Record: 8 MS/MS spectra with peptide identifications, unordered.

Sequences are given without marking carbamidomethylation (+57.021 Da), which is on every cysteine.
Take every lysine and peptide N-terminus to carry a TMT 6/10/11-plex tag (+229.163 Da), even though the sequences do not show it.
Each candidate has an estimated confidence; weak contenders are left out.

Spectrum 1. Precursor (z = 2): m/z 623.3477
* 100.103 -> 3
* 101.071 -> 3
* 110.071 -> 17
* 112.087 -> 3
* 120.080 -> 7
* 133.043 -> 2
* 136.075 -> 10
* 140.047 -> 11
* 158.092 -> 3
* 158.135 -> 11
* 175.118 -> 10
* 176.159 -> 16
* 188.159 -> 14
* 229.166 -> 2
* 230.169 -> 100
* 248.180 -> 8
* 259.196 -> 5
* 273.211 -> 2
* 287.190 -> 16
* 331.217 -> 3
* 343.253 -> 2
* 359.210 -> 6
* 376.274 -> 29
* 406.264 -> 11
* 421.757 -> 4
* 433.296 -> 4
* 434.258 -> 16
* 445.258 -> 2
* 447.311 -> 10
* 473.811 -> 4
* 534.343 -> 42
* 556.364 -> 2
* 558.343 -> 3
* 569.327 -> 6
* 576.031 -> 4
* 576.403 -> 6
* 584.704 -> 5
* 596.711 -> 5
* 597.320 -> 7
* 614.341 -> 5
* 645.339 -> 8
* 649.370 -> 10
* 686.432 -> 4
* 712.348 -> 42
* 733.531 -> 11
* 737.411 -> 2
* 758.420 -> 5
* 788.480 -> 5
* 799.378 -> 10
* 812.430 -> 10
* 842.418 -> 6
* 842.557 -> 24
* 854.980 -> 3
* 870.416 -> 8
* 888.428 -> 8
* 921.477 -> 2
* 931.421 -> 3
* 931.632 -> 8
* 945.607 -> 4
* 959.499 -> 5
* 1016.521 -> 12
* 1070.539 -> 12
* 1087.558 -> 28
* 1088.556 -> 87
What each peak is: y1 +K (376.274); y2 +A (447.311); y3 +S (534.343); y4 +D (649.370); y5 +Y (812.430); y6 +F (959.499); b1 +G (287.190); b2 +F (434.258); b3 +Y (597.320); b4 +D (712.348); b5 +S (799.378); b6 +A (870.416); a1 (259.196); a2 (406.264); a3 (569.327); a6 (842.418); p-H2O++ (614.341); imm F (120.080); imm Y (136.075); whole tag (230.169)
Possible peptides:
  GFYDSAK (99%)
Precursor error: +0.1 ppm
Species: Nematostella vectensis
Observed mass: 1244.681 Da
Order not shown by the fragments: none

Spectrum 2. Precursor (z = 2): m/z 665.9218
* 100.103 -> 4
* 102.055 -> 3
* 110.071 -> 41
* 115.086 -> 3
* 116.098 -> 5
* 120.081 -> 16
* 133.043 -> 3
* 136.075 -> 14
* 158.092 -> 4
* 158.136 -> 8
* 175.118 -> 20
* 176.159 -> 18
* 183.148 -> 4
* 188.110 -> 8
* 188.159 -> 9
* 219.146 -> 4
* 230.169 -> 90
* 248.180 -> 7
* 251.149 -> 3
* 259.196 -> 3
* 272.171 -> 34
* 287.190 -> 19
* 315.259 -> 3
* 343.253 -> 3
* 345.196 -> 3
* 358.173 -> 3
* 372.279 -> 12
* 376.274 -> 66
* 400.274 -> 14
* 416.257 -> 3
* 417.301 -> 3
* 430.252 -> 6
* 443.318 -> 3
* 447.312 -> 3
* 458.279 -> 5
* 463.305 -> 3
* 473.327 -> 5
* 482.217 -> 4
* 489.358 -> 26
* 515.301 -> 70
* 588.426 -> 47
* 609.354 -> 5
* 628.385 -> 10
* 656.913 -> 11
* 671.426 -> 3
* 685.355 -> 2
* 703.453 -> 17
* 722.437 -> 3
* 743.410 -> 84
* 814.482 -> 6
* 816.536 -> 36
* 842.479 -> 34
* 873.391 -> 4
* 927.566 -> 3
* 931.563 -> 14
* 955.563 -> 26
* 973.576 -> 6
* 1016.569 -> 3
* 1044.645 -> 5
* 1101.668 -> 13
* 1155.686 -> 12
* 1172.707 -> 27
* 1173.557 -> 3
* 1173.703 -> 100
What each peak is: y1 +K (376.274); y2 +I (489.358); y3 +V (588.426); y4 +D (703.453); y5 +L (816.536); y6 +D (931.563); y7 +L (1044.645); b1 +G (287.190); b2 +L (400.274); b3 +D (515.301); b4 +L (628.385); b5 +D (743.410); b6 +V (842.479); b7 +I (955.563); a1 (259.196); a2 (372.279); a6 (814.482); a7 (927.566); p-H2O++ (656.913); whole tag (230.169)
Possible peptides:
  GLDLDVIK (99%)
Precursor error: +1.3 ppm
Species: Nematostella vectensis
Observed mass: 1329.829 Da
Order not shown by the fragments: none

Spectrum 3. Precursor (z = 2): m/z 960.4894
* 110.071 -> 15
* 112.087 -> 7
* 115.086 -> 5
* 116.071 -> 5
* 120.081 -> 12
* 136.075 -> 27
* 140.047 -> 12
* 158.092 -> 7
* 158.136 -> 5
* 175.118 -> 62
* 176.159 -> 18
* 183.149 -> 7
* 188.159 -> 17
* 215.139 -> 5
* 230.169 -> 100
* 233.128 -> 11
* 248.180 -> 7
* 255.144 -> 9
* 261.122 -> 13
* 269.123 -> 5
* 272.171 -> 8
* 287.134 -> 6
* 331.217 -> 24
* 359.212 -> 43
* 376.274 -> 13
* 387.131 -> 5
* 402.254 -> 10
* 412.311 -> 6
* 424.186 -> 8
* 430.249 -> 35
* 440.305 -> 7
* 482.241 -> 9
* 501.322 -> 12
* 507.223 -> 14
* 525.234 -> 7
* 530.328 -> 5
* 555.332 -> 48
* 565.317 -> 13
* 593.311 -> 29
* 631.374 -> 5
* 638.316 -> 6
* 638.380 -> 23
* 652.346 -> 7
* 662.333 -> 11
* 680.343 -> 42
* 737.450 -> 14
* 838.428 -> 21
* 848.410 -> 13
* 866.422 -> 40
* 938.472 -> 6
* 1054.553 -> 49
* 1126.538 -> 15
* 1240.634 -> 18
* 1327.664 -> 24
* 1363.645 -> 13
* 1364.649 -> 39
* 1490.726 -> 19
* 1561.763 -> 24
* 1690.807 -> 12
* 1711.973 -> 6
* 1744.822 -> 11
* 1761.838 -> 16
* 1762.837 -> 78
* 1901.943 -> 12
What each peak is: y1 +R (175.118); y4 +LIE (530.328); y5 +T (631.374); y8 +PYY (1054.553); y9 +W (1240.634); y10 +S (1327.664); y11 +Y (1490.726); y12 +A (1561.763); b1 +E (359.212); b2 +A (430.249); b3 +Y (593.311); b4 +S (680.343); b5 +W (866.422); b7 +PY (1126.538); y1-NH3 (158.092); y2-NH3 (287.134); b4-H2O (662.333); b5-H2O (848.410); a1 (331.217); a2 (402.254); a3 (565.317); a4 (652.346); a5 (838.428); int(TL) (215.139); int(PY-CO) (233.128); int(PY) (261.122); int(PYY) (424.186); int(PYYT) (525.234); int(PYYTL) (638.316); imm R-NH3 (112.087); imm Y (136.075); whole tag (230.169)
Possible peptides:
  EAYSWPYYTLIER (99%)
Precursor error: -1.3 ppm
Species: Nematostella vectensis
Observed mass: 1918.964 Da
Order not shown by the fragments: P6-Y7, L10-E12

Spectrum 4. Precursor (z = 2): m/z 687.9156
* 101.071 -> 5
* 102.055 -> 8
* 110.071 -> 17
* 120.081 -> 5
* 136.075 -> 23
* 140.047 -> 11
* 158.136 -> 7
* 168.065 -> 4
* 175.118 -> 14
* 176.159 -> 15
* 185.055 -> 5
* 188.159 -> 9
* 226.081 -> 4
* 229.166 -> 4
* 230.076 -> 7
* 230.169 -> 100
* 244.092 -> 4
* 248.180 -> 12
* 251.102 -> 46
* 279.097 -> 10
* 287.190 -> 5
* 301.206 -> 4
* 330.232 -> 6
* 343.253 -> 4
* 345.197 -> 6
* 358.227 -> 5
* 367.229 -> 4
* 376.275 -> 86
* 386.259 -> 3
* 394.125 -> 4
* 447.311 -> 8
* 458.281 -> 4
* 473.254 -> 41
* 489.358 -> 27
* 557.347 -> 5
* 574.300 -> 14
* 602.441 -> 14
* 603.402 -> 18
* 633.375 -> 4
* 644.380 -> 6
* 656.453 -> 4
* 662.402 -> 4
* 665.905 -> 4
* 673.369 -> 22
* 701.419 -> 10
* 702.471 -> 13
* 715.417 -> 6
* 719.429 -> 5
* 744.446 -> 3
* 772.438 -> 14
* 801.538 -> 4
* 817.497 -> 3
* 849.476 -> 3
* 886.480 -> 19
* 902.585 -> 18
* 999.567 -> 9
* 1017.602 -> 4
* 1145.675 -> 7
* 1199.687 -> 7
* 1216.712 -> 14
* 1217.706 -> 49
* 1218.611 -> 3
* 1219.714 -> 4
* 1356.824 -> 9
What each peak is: y1 +K (376.275); y2 +L (489.358); y3 +N (603.402); y4 +V (702.471); y5 +V (801.538); y6 +T (902.585); y7 +D (1017.602); b1 +G (287.190); b2 +A (358.227); b3 +D (473.254); b4 +T (574.300); b5 +V (673.369); b6 +V (772.438); b7 +N (886.480); b8 +L (999.567); a2 (330.232); a6 (744.446); whole tag (230.169)
Possible peptides:
  GADTVVNLK (90%)
Precursor error: -8.5 ppm
Species: Nematostella vectensis
Observed mass: 1373.817 Da
Order not shown by the fragments: none

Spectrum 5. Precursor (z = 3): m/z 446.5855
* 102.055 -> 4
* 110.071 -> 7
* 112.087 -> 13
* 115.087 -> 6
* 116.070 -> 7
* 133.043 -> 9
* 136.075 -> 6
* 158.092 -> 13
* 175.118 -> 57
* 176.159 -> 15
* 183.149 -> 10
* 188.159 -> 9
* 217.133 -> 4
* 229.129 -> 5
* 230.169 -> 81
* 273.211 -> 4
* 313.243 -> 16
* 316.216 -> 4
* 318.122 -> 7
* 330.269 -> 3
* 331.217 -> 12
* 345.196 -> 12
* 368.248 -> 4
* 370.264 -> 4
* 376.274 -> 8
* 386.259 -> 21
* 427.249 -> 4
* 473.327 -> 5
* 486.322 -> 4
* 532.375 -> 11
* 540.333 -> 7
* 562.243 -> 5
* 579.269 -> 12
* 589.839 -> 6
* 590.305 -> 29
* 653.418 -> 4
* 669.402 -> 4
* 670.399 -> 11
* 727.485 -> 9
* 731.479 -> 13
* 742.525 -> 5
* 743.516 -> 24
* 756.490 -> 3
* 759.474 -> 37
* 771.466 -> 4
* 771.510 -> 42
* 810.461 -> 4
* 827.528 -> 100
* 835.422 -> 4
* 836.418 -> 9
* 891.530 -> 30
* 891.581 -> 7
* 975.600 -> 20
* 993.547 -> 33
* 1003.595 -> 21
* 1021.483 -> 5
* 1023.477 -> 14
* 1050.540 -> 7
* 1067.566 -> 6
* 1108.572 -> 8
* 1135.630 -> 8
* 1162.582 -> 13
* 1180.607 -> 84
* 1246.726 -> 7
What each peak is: y1 +R (175.118); y4 +PFC (579.269); y6 +GK (993.547); b1 +D (345.196); b3 +GK (759.474); b5 +PF (1003.595); y1-NH3 (158.092); y2-NH3 (318.122); y4-NH3 (562.243); a3 (731.479); a5 (975.600); imm R-NH3 (112.087); imm C(cam) (133.043); whole tag (230.169)
Possible peptides:
  DGKPFCR (95%)
Precursor error: +1.4 ppm
Species: Nematostella vectensis
Observed mass: 1336.735 Da
Order not shown by the fragments: G2-K3, P4-F5

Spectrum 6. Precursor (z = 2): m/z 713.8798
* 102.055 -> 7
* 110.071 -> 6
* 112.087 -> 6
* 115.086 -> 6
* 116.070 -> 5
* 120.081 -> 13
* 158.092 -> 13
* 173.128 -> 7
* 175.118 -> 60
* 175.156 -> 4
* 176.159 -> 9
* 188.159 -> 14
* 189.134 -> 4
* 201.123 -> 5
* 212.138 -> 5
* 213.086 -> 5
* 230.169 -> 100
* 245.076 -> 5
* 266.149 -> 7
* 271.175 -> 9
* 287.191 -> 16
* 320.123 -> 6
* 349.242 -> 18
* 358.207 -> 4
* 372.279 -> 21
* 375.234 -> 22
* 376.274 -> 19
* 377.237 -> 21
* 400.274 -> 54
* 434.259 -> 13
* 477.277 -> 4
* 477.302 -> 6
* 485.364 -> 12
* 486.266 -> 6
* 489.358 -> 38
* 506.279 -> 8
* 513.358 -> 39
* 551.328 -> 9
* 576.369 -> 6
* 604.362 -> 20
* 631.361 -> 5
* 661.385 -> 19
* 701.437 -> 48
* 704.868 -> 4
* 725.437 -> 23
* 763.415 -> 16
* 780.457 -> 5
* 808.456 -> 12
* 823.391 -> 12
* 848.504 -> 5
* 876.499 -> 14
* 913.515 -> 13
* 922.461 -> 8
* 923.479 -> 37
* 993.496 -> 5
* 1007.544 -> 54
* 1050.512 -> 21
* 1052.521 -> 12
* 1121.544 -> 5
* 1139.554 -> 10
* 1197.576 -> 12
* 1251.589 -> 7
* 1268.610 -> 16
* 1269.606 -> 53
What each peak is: y1 +R (175.118); y3 +SL (375.234); y7 (823.391); y8 +V (922.461); y9 +A (993.496); y10 +G (1050.512); b1 +F (377.237); b2 +G (434.259); b4 +AV (604.362); b5 +G (661.385); b6 +F (808.456); b7 +D (923.479); b8 +E (1052.521); b9 +S (1139.554); y1-NH3 (158.092); y2-NH3 (271.175); y3-NH3 (358.207); y4-H2O (486.266); b9-H2O (1121.544); a1 (349.242); a3 (477.302); a4 (576.369); a6 (780.457); p-H2O++ (704.868); int(GFD) (320.123); imm E (102.055); imm R-NH3 (112.087); imm F (120.081); whole tag (230.169)
Possible peptides:
  FGAVGFDESLR (99%)
Precursor error: -0.3 ppm
Observed mass: 1425.745 Da
Order not shown by the fragments: none

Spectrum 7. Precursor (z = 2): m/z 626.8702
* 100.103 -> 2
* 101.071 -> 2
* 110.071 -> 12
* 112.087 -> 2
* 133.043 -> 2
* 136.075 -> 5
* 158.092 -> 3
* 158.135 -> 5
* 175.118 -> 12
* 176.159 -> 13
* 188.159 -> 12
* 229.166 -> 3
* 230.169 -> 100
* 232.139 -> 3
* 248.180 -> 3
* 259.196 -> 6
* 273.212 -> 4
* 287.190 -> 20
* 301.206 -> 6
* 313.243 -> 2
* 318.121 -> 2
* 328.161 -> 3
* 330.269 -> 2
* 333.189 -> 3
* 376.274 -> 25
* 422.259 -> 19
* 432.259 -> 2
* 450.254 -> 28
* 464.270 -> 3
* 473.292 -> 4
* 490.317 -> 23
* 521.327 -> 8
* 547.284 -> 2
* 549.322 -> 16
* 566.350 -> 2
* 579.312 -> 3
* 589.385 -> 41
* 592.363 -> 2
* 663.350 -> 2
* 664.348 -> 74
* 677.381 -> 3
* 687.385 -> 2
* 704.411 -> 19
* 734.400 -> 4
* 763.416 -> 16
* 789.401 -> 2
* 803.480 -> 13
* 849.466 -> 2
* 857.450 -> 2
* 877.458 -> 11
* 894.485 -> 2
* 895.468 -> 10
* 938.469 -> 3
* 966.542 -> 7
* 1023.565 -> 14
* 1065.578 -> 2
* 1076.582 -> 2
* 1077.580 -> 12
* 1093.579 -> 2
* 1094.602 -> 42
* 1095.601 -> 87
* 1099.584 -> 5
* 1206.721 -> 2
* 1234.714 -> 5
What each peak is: y1 +K (376.274); y2 +N (490.317); y3 +V (589.385); y4 +D (704.411); y5 +V (803.480); y6 +Y (966.542); b1 +G (287.190); b2 +Y (450.254); b3 +V (549.322); b4 +D (664.348); b5 +V (763.416); b6 +N (877.458); y2-NH3 (473.292); y4-NH3 (687.385); a1 (259.196); a2 (422.259); a3 (521.327); a6 (849.466); imm Y (136.075); whole tag (230.169)
Possible peptides:
  GYVDVNK (99%)
Precursor error: +2.4 ppm
Observed mass: 1251.726 Da
Order not shown by the fragments: none

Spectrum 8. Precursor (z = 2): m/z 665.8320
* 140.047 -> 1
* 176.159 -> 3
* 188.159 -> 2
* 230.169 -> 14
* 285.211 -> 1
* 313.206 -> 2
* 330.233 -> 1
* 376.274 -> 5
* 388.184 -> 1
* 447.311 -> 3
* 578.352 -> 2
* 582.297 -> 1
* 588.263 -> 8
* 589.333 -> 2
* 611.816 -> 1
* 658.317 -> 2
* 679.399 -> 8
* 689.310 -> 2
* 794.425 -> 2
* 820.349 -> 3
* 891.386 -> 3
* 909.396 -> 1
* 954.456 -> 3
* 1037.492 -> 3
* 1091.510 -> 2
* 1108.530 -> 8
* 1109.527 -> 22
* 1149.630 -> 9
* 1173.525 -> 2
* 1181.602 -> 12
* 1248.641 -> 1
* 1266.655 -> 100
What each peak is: y1 +K (376.274); y2 +A (447.311); y3 +M (578.352); y4 +T (679.399); y5 +D (794.425); y6 +C (954.456); b3-CH4SO (588.263); b4-CH4SO (689.310); b5-CH4SO (820.349); b6-CH4SO (891.386); whole tag (230.169)
Possible peptides:
  M(+15.99)CDTMAK (90%)
Precursor error: -0.2 ppm
Species: Nematostella vectensis
Observed mass: 1329.649 Da
Order not shown by the fragments: none

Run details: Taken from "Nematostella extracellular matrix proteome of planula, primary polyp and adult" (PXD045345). Sample species: Nematostella vectensis. Digestion enzyme: trypsin. Instrument: Q Exactive.